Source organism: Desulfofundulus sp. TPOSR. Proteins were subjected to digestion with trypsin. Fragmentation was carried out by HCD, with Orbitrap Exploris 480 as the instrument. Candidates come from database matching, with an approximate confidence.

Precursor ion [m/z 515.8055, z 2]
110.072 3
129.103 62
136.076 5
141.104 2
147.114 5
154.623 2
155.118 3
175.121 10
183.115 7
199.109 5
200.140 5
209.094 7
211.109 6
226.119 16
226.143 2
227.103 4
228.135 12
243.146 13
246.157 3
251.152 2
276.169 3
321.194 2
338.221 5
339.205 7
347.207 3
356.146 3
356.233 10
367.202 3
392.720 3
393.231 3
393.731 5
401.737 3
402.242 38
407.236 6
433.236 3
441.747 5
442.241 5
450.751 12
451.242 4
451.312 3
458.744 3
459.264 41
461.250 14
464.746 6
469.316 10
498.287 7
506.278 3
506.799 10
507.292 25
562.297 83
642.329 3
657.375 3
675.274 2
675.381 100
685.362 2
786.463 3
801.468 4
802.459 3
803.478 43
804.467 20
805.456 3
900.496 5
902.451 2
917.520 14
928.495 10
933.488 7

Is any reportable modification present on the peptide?
No modifications to list.

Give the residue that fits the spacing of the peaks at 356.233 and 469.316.
Observed 113.083, residue mass 113.084, matched to leucine or isoleucine (L/I).

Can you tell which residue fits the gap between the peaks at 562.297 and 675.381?
The two peaks differ by 113.084; this matches leucine or isoleucine (L/I), residue mass 113.084.

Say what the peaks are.
175.12 (y1); 246.16 (y2); 347.21 (y3); 461.25 (y4); 562.30 (y5); 675.38 (y6); 803.48 (y7); 402.24 (y7++); 917.52 (y8); 459.26 (y8++); 228.14 (b2); 356.23 (b3); 469.32 (b4); 393.23 (b7++); 657.38 (y6-H2O); 393.73 (y7-NH3++); 900.50 (y8-NH3); 450.75 (y8-NH3++); 211.11 (b2-NH3); 338.22 (b3-H2O); 339.21 (b3-NH3); 200.14 (a2); 506.80 (p-H2O++); 507.29 (p-NH3++); 243.15 (int(NK))

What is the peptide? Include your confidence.
INKLTNTAR
Assignment confidence: very strong